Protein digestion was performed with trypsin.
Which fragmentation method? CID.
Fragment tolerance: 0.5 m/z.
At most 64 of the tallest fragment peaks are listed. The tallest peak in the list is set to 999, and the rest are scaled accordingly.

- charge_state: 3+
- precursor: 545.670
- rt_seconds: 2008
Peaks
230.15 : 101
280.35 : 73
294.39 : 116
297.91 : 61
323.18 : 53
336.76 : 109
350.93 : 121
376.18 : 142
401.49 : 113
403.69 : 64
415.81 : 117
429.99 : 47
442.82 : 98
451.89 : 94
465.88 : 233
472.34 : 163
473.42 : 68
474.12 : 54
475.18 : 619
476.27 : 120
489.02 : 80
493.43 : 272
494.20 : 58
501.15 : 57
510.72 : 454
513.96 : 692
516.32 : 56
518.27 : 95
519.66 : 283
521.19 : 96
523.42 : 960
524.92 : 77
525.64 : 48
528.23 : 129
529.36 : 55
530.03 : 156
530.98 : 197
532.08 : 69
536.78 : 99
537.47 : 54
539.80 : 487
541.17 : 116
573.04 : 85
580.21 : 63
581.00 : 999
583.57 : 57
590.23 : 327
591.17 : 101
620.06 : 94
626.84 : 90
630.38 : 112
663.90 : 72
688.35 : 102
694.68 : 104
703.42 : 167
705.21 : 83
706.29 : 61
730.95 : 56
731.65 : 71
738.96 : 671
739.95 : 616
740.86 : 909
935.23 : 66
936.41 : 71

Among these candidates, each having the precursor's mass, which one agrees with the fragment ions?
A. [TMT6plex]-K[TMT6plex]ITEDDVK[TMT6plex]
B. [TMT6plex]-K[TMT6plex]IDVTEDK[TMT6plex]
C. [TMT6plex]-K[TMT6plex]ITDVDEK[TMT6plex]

The answer is A, [TMT6plex]-K[TMT6plex]ITEDDVK[TMT6plex]. The number of matched b and y ions is 13 for A, 8 for B and 8 for C.

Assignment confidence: very high
Fragment annotation: {"581.00": "b6++", "523.42": "b5++", "475.18": "y2+", "539.80": "parent-H2O+++", "590.23": "y3+", "465.88": "b4++", "376.18": "y1+", "350.93": "b2++", "476.27": "y2+ 13C", "294.39": "b1++", "401.49": "b3++", "630.38": "b7++", "591.17": "y3+ 13C", "705.21": "y4+", "524.92": "y7++", "935.23": "y6+"}